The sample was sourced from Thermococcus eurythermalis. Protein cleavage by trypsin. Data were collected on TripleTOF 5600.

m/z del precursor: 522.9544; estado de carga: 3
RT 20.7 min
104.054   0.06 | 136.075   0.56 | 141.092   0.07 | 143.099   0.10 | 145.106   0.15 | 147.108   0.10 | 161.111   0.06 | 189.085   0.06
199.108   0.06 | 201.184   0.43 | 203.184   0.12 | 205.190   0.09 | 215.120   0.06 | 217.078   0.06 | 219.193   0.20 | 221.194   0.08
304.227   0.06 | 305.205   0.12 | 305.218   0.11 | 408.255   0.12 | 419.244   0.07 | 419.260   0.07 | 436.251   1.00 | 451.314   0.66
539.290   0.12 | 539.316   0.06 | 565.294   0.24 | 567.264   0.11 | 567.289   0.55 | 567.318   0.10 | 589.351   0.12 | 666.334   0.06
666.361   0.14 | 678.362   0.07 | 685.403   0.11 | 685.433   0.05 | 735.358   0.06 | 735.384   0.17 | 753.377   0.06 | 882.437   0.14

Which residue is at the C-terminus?
K (lysine).

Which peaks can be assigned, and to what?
{"451.314": "y1 +K[iTRAQ8plex]", "685.433": "y3 +YA", "436.251": "b1 +[iTRAQ8plex]-M", "567.289": "b2 +M", "666.361": "b3 +V", "753.377": "b4 +S", "882.437": "b5 +E", "735.384": "b4-H2O", "408.255": "a1", "539.290": "a2", "189.085": "internal-SE-CO", "217.078": "internal-SE", "104.054": "imm(M)", "136.075": "imm(Y)"}

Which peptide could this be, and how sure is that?
[iTRAQ8plex]-MMVSEYAK[iTRAQ8plex], very strong, 99%

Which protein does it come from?
Chemotaxis protein (TEU_03150, A0A097QSI0), residues 238 to 245.

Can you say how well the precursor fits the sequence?
Error in ppm: +0.4 (calculated m/z 522.9542).

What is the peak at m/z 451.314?
That's y1 at m/z 451.314, in other words the last residue (K), charge 1+.